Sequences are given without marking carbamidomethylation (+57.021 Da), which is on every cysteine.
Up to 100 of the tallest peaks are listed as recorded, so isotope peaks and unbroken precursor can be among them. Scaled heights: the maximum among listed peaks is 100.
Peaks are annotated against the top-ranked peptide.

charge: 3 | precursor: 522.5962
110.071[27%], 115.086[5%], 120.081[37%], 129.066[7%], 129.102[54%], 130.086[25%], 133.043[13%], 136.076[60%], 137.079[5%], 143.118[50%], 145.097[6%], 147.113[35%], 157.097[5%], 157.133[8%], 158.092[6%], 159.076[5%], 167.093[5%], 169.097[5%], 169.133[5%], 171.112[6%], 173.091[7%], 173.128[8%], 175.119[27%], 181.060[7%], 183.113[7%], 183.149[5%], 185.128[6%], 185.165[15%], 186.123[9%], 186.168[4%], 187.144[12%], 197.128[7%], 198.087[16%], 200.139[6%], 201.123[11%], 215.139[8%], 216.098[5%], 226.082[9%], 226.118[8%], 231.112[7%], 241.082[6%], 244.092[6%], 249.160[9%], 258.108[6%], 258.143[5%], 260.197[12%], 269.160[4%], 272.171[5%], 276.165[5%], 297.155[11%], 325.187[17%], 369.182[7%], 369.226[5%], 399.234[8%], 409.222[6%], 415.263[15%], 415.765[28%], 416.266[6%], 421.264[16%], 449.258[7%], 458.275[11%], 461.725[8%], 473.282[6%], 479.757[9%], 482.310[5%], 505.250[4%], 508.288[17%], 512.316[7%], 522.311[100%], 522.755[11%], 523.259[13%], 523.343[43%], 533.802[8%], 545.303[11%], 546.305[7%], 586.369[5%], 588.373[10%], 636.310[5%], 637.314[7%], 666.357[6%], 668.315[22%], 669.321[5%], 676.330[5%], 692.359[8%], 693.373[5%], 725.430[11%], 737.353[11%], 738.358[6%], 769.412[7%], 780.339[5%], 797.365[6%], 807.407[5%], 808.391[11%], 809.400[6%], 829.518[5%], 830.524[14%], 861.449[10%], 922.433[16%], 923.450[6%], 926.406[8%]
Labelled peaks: y1 +R 175.119, y4 +GYL 508.288, y5 +C 668.315, y6 +E 797.365, y7 +E 926.406, b2 +KA 200.139, b4 +QA 399.234, b5 +L 512.316, b7 +QE 769.412, y1-NH3 158.092, y6-NH3 780.339, b2-NH3 183.113, imm. C(cam) 133.043, imm. Y 136.076, imm. Y iso1 137.079, y5 iso1 669.321
What it could be:
  KAQALQEECGYLR, probability 99%
PTMs: only the fixed ones
Elemental formula: C66H108N20O22S
Theoretical neutral mass: 1564.7668 Da
Precursor mass error: -0.0 ppm
Matched intensity: 17%
Cleavages seen: 8 of 12
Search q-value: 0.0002
Protein: Neurofilament heavy polypeptide (NEFH, P12036)
Protein positions: 219-231
Organism: Homo sapiens
Neutral mass: 1564.767 Da
Residues whose order the peaks leave open: K1-A2, Q3-A4, G10-L12

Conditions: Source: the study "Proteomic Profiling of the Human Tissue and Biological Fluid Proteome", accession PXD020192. Sample origin: Homo sapiens. The enzyme used for digestion was trypsin. MS instrument: Q Exactive HF | fragmentation: HCD.